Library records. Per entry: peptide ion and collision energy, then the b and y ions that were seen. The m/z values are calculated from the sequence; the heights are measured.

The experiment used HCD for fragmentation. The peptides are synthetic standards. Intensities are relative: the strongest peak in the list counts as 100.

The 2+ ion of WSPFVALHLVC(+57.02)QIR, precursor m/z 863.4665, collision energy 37
m/z 175.119 intensité 44 [y1]
m/z 274.119 intensité 4 [b2]
m/z 416.262 intensité 4 [y3]
m/z 463.255 intensité 10 [y7^2]
m/z 555.316 intensité 4 [y9^2]
m/z 576.292 intensité 19 [y4]
m/z 604.850 intensité 5 [y10^2]
m/z 675.361 intensité 29 [y5]
m/z 726.911 intensité 16 [y12^2]
m/z 770.427 intensité 5 [y13^2]
m/z 788.445 intensité 50 [y6]
m/z 925.504 intensité 100 [y7]
m/z 1038.588 intensité 43 [y8]
m/z 1109.625 intensité 71 [y9]
m/z 1208.693 intensité 22 [y10]
m/z 1355.762 intensité 12 [y11]
m/z 1452.814 intensité 11 [y12]

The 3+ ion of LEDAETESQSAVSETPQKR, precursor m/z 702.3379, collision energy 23
m/z 175.119 intensité 1 [y1]
m/z 216.140 intensité 1 [y3^2]
m/z 243.134 intensité 36 [b2]
m/z 315.190 intensité 1 [y5^2]
m/z 358.161 intensité 12 [b3]
m/z 423.227 intensité 1 [y7^2]
m/z 429.198 intensité 9 [b4]
m/z 472.762 intensité 1 [y8^2]
m/z 508.280 intensité 1 [y9^2]
m/z 528.325 intensité 1 [y4]
m/z 551.796 intensité 1 [y10^2]
m/z 558.241 intensité 8 [b5]
m/z 615.826 intensité 1 [y11^2]
m/z 629.373 intensité 1 [y5]
m/z 659.341 intensité 11 [y12^2]
m/z 723.863 intensité 14 [y13^2]
m/z 758.416 intensité 1 [y6]
m/z 774.387 intensité 44 [y14^2]
m/z 788.331 intensité 1 [b7]
m/z 838.908 intensité 28 [y15^2]
m/z 845.448 intensité 2 [y7]
m/z 874.427 intensité 19 [y16^2]
m/z 931.940 intensité 100 [y17^2]
m/z 944.516 intensité 1 [y8]
m/z 996.461 intensité 13 [y18^2]

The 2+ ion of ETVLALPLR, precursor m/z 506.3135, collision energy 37
m/z 175.119 intensité 55 [y1]
m/z 231.098 intensité 17 [b2]
m/z 330.166 intensité 10 [b3]
m/z 385.256 intensité 47 [y3]
m/z 498.340 intensité 39 [y4]
m/z 569.377 intensité 100 [y5]
m/z 682.461 intensité 65 [y6]
m/z 781.529 intensité 24 [y7]

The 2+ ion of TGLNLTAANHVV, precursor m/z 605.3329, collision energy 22
m/z 118.086 intensité 1 [y1]
m/z 159.076 intensité 9 [b2]
m/z 217.155 intensité 6 [y2]
m/z 272.160 intensité 28 [b3]
m/z 354.214 intensité 8 [y3]
m/z 386.203 intensité 33 [b4]
m/z 412.735 intensité 1 [y8^2]
m/z 468.257 intensité 15 [y4]
m/z 469.756 intensité 7 [y9^2]
m/z 497.259 intensité 27 [b10^2]
m/z 499.287 intensité 51 [b5]
m/z 526.298 intensité 19 [y10^2]
m/z 539.294 intensité 32 [y5]
m/z 546.793 intensité 63 [b11^2]
m/z 554.809 intensité 3 [y11^2]
m/z 600.335 intensité 16 [b6]
m/z 610.331 intensité 55 [y6]
m/z 671.372 intensité 8 [b7]
m/z 711.378 intensité 100 [y7]
m/z 742.409 intensité 3 [b8]
m/z 824.462 intensité 26 [y8]
m/z 856.452 intensité 1 [b9]
m/z 938.505 intensité 35 [y9]
m/z 993.511 intensité 4 [b10]
m/z 1051.589 intensité 2 [y10]
m/z 1092.580 intensité 1 [b11]
m/z 1108.611 intensité 1 [y11]

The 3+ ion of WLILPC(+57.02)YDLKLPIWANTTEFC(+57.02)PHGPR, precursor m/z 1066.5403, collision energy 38
m/z 175.119 intensité 4 [y1]
m/z 272.172 intensité 85 [y2]
m/z 300.171 intensité 100 [b2]
m/z 329.193 intensité 8 [y3]
m/z 413.255 intensité 20 [b3]
m/z 466.252 intensité 2 [y4]
m/z 526.339 intensité 2 [b4]
m/z 563.305 intensité 15 [y5]
m/z 723.336 intensité 6 [y6]
m/z 870.404 intensité 11 [y7]
m/z 999.447 intensité 6 [y8]
m/z 1100.494 intensité 8 [y9]
m/z 1201.542 intensité 5 [y10]
m/z 1315.585 intensité 9 [y11]
m/z 1386.622 intensité 8 [y12]
m/z 1572.701 intensité 5 [y13]
m/z 1685.785 intensité 2 [y14]
m/z 1782.838 intensité 16 [y15]
m/z 1895.922 intensité 2 [y16]

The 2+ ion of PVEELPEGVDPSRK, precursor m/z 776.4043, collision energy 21
m/z 197.128 intensité 6 [b2]
m/z 326.171 intensité 15 [b3]
m/z 455.214 intensité 27 [b4]
m/z 487.299 intensité 94 [y4]
m/z 568.298 intensité 70 [b5]
m/z 602.326 intensité 9 [y5]
m/z 613.822 intensité 2 [y11^2]
m/z 678.344 intensité 15 [y12^2]
m/z 703.352 intensité 8 [b13^2]
m/z 727.878 intensité 3 [y13^2]
m/z 758.416 intensité 8 [y7]
m/z 794.393 intensité 4 [b7]
m/z 950.483 intensité 3 [b9]
m/z 984.511 intensité 100 [y9]
m/z 1065.510 intensité 62 [b10]
m/z 1097.595 intensité 17 [y10]
m/z 1226.638 intensité 8 [y11]
m/z 1355.680 intensité 3 [y12]

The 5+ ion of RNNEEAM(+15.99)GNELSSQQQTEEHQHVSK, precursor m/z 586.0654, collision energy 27
m/z 147.113 intensité 5 [y1]
m/z 234.145 intensité 13 [y2]
m/z 257.622 intensité 4 [b4^2]
m/z 271.151 intensité 6 [b2]
m/z 322.143 intensité 17 [b5^2]
m/z 333.213 intensité 6 [y3]
m/z 357.662 intensité 17 [b6^2]
m/z 385.194 intensité 25 [b3]
m/z 431.180 intensité 16 [b7^2]
m/z 432.720 intensité 4 [y7^2]
m/z 470.272 intensité 9 [y4]
m/z 493.571 intensité 6 [y12^3]
m/z 514.237 intensité 48 [b4]
m/z 516.712 intensité 13 [b9^2]
m/z 522.582 intensité 13 [y13^3]
m/z 547.765 intensité 34 [y9^2]
m/z 551.592 intensité 11 [y14^3]
m/z 581.233 intensité 75 [b10^2]
m/z 589.287 intensité 9 [y15^3]
m/z 611.794 intensité 35 [y10^2]
m/z 637.775 intensité 6 [b11^2]
m/z 643.279 intensité 59 [b5]
m/z 675.823 intensité 46 [y11^2]
m/z 681.291 intensité 10 [b12^2]
m/z 714.317 intensité 50 [b6]
m/z 735.390 intensité 4 [y6]
m/z 738.334 intensité 14 [y19^3]
m/z 739.853 intensité 20 [y12^2]
m/z 762.013 intensité 6 [y20^3]
m/z 783.369 intensité 43 [y13^2]
m/z 826.885 intensité 100 [y14^2]
m/z 861.352 intensité 19 [b7]
m/z 883.427 intensité 22 [y15^2]
m/z 918.373 intensité 5 [b8]
m/z 947.948 intensité 7 [y16^2]
m/z 1033.480 intensité 9 [y18^2]
m/z 1094.522 intensité 6 [y9]
m/z 1161.459 intensité 7 [b10]

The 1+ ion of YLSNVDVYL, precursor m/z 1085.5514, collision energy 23
m/z 277.155 intensité 3 [b2]
m/z 295.165 intensité 2 [y2]
m/z 364.187 intensité 2 [b3]
m/z 478.230 intensité 7 [b4]
m/z 509.261 intensité 1 [y4]
m/z 577.298 intensité 34 [b5]
m/z 608.329 intensité 2 [y5]
m/z 692.325 intensité 42 [b6]
m/z 722.372 intensité 3 [y6]
m/z 791.393 intensité 100 [b7]
m/z 809.404 intensité 6 [y7]
m/z 954.457 intensité 48 [b8]

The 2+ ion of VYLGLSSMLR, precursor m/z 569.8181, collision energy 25
m/z 175.119 intensité 6 [y1]
m/z 263.139 intensité 79 [b2]
m/z 288.203 intensité 2 [y2]
m/z 353.699 intensité 1 [y6^2]
m/z 376.223 intensité 12 [b3]
m/z 419.243 intensité 3 [y3]
m/z 433.245 intensité 7 [b4]
m/z 438.752 intensité 13 [y8^2]
m/z 506.276 intensité 10 [y4]
m/z 520.284 intensité 8 [y9^2]
m/z 546.329 intensité 4 [b5]
m/z 593.308 intensité 38 [y5]
m/z 633.361 intensité 1 [b6]
m/z 706.392 intensité 15 [y6]
m/z 763.413 intensité 88 [y7]
m/z 876.497 intensité 100 [y8]
m/z 1039.560 intensité 8 [y9]

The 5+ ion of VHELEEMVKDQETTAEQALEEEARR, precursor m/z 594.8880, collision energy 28
m/z 175.119 intensité 4 [y1]
m/z 201.632 intensité 1 [y3^2]
m/z 237.135 intensité 22 [b2]
m/z 266.154 intensité 1 [y4^2]
m/z 301.495 intensité 1 [y7^3]
m/z 304.656 intensité 3 [b5^2]
m/z 325.174 intensité 1 [y8^3]
m/z 330.675 intensité 4 [y5^2]
m/z 366.177 intensité 14 [b3]
m/z 367.860 intensité 3 [y9^3]
m/z 369.177 intensité 4 [b6^2]
m/z 395.196 intensité 12 [y6^2]
m/z 402.257 intensité 1 [y3]
m/z 410.874 intensité 2 [y10^3]
m/z 434.553 intensité 5 [y11^3]
m/z 434.697 intensité 2 [b7^2]
m/z 451.738 intensité 32 [y7^2]
m/z 468.236 intensité 6 [y12^3]
m/z 479.261 intensité 10 [b4]
m/z 484.231 intensité 3 [b8^2]
m/z 487.257 intensité 59 [y8^2]
m/z 489.898 intensité 3 [b12^3]
m/z 501.918 intensité 2 [y13^3]
m/z 523.580 intensité 5 [b13^3]
m/z 531.300 intensité 3 [y4]
m/z 551.286 intensité 91 [y9^2]
m/z 605.792 intensité 3 [b10^2]
m/z 608.304 intensité 14 [b5]
m/z 615.807 intensité 91 [y10^2]
m/z 651.326 intensité 100 [y11^2]
m/z 660.342 intensité 1 [y5]
m/z 668.659 intensité 7 [y17^3]
m/z 669.822 intensité 16 [b11^2]
m/z 701.682 intensité 8 [y18^3]
m/z 701.850 intensité 78 [y12^2]
m/z 734.343 intensité 27 [b12^2]
m/z 737.346 intensité 19 [b6]
m/z 745.362 intensité 7 [y19^3]
m/z 752.374 intensité 21 [y13^2]
m/z 784.867 intensité 7 [b13^2]
m/z 788.376 intensité 4 [y20^3]
m/z 789.385 intensité 1 [y6]
m/z 816.895 intensité 1 [y14^2]
m/z 835.391 intensité 5 [b14^2]
m/z 868.387 intensité 10 [b7]
m/z 870.909 intensité 2 [b15^2]
m/z 935.430 intensité 2 [b16^2]
m/z 938.438 intensité 2 [y16^2]
m/z 967.455 intensité 12 [b8]
m/z 1002.485 intensité 1 [y17^2]

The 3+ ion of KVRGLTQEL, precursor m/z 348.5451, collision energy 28
m/z 132.102 intensité 100 [y1]
m/z 277.692 intensité 9 [b5^2]
m/z 328.216 intensité 81 [b6^2]
m/z 392.245 intensité 62 [b7^2]
m/z 441.293 intensité 4 [b4]
m/z 456.767 intensité 31 [b8^2]
m/z 554.377 intensité 25 [b5]
m/z 655.425 intensité 26 [b6]
m/z 783.484 intensité 34 [b7]

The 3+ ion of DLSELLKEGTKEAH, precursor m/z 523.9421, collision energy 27
m/z 156.077 intensité 9 [y1]
m/z 227.114 intensité 4 [y2]
m/z 229.118 intensité 17 [b2]
m/z 242.629 intensité 1 [y4^2]
m/z 293.153 intensité 1 [y5^2]
m/z 316.150 intensité 3 [b3]
m/z 321.664 intensité 5 [y6^2]
m/z 356.156 intensité 1 [y3]
m/z 386.185 intensité 1 [y7^2]
m/z 445.193 intensité 2 [b4]
m/z 450.233 intensité 5 [y8^2]
m/z 484.251 intensité 1 [y4]
m/z 506.775 intensité 10 [y9^2]
m/z 558.277 intensité 2 [b5]
m/z 563.317 intensité 13 [y10^2]
m/z 585.299 intensité 1 [y5]
m/z 627.838 intensité 13 [y11^2]
m/z 642.321 intensité 2 [y6]
m/z 671.354 intensité 100 [y12^2]
m/z 671.361 intensité 100 [b6]
m/z 672.356 intensité 15 [b12^2]
m/z 707.875 intensité 1 [b13^2]
m/z 727.896 intensité 1 [y13^2]
m/z 771.363 intensité 2 [y7]
m/z 899.458 intensité 1 [y8]
m/z 928.499 intensité 1 [b8]
m/z 1012.542 intensité 1 [y9]

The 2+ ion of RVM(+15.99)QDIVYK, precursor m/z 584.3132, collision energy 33
m/z 147.113 intensité 57 [y1]
m/z 256.177 intensité 2 [b2]
m/z 266.139 intensité 1 [b4^2]
m/z 310.176 intensité 100 [y2]
m/z 323.652 intensité 19 [b5^2]
m/z 380.195 intensité 3 [b6^2]
m/z 403.212 intensité 6 [b3]
m/z 409.245 intensité 13 [y3]
m/z 429.729 intensité 1 [b7^2]
m/z 522.329 intensité 13 [y4]
m/z 531.271 intensité 4 [b4]
m/z 646.298 intensité 81 [b5]
m/z 759.382 intensité 74 [b6]
m/z 765.414 intensité 1 [y6]
m/z 858.450 intensité 91 [b7]
m/z 1011.518 intensité 1 [y8]
m/z 1021.514 intensité 20 [b8]